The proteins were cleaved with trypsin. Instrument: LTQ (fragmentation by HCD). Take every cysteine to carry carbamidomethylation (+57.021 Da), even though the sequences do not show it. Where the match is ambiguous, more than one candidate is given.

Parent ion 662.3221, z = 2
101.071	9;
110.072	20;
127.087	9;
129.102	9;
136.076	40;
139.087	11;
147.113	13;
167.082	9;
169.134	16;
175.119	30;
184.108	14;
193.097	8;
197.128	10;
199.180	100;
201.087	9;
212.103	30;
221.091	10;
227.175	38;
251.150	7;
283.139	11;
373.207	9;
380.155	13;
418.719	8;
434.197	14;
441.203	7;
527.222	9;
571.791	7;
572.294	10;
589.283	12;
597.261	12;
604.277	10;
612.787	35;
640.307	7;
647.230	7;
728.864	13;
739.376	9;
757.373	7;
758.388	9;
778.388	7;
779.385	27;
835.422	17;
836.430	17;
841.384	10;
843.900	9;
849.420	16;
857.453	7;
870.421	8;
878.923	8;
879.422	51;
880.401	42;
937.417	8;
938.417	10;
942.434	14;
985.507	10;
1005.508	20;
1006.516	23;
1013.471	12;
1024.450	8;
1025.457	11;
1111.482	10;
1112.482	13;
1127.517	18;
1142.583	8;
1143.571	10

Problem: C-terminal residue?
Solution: Lysine, symbol K.

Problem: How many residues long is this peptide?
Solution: 12 residues long.

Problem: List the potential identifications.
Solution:
1) VPNATNSLCGYK (99%)

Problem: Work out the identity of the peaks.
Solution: 129.102 is y1-H2O+; 136.076 is imm Y; 147.113 is y1+; 169.134 is a2+; 197.128 is b2+; 604.277 is y11-NH3++; 612.787 is y11++; 640.307 is y5+; 841.384 is y7+; 942.434 is y8+; 1013.471 is y9+; 1127.517 is y10+

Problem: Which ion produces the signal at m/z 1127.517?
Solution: The signal at m/z 1127.517 is annotated y10+: the last 10 residues (NATNSLCGYK), charge 1+.

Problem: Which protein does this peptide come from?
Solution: (thale cress) hypothetical protein (AT9943_LOCUS8433, A0A7G2EF98), residues 357 to 368 (shared; other genes: 4).

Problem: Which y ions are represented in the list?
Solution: y1, y5, y7, y8, y9, y10 and y11.